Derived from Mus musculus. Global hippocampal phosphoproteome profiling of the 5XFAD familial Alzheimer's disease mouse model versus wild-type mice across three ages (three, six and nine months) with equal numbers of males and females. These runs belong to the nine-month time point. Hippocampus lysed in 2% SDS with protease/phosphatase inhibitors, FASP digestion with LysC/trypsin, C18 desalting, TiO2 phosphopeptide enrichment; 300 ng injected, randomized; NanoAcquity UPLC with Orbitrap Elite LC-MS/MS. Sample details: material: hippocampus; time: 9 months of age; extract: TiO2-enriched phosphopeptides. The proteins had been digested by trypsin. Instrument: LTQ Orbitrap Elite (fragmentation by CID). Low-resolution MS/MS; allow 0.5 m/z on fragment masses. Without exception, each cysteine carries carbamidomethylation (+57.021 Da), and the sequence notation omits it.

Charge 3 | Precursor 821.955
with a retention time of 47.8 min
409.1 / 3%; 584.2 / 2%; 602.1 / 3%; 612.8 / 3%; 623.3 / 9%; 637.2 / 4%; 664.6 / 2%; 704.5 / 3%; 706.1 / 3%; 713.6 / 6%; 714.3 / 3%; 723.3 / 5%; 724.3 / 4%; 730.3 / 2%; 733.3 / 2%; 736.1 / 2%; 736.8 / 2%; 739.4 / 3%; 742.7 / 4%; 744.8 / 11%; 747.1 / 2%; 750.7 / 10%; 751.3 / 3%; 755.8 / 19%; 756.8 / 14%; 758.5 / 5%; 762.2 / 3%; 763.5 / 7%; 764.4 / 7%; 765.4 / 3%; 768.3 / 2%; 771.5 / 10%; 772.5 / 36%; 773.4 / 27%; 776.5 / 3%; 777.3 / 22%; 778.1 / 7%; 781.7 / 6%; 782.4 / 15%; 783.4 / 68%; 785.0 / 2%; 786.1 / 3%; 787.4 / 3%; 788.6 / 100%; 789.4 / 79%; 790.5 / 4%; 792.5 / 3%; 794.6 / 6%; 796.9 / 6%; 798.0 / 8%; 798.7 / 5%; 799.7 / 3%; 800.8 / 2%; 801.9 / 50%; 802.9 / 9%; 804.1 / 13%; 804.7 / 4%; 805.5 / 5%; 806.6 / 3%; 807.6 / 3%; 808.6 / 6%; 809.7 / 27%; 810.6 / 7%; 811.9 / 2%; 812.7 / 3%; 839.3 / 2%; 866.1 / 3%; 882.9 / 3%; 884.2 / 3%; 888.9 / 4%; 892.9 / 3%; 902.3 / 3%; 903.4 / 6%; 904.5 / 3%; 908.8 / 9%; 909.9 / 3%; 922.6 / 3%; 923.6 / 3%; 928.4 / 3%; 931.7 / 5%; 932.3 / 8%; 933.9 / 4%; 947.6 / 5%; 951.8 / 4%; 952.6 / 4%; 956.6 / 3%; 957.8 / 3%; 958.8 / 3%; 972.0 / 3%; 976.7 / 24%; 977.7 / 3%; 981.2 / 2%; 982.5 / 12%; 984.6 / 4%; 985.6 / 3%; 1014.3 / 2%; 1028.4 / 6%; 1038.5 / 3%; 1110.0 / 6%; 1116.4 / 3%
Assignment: EENQTGPTT[Phospho]T[Phospho]PS[Phospho]DTQDLDM[Oxidation]K
Est. probability: 55%
Next best: EENQTGPT[Phospho]TT[Phospho]PS[Phospho]DTQDLDM[Oxidation]K (prob. 30%); another sequence or form (prob. 15%)
The fragments leave the site open.
Measured neutral mass: 2462.843 Da
Peaks accounted for for the first candidate: 804.1 [y12^2], 982.5 [y16^2], 750.7 [b13-98^2], 623.3 [y10^2], 1038.5 [b9], 409.1 [y3]